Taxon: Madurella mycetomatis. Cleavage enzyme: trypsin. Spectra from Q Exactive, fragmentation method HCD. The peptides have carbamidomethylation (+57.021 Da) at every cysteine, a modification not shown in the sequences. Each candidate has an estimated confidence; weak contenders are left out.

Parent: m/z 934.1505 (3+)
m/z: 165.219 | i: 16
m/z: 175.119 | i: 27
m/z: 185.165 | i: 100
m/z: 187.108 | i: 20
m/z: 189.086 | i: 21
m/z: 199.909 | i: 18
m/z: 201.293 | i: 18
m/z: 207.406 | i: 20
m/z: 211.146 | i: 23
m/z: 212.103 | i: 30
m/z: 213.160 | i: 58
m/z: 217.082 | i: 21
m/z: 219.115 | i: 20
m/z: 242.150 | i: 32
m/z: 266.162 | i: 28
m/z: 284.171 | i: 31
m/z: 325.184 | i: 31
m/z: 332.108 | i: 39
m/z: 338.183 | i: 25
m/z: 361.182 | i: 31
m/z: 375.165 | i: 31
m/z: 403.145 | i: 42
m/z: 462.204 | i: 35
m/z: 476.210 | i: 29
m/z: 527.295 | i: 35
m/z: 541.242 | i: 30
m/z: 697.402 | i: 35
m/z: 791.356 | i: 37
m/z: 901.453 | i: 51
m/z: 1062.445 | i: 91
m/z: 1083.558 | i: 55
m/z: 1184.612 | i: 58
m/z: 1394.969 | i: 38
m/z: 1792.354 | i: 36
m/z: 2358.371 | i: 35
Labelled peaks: y_2 +HK 284.171; y_4 +DK 527.295; y_6 +AV 697.402; y_10 1083.558; y_11 +T 1184.612; b_2 +IV 213.160; y_2-H2O 266.162; a_2 185.165; internal-TDD 332.108; internal-TDDA 403.145
Likeliest peptide: IVTDDAFLQVDQSAITGESLAVDKHK (tentative)
Observed mass: 2799.430 Da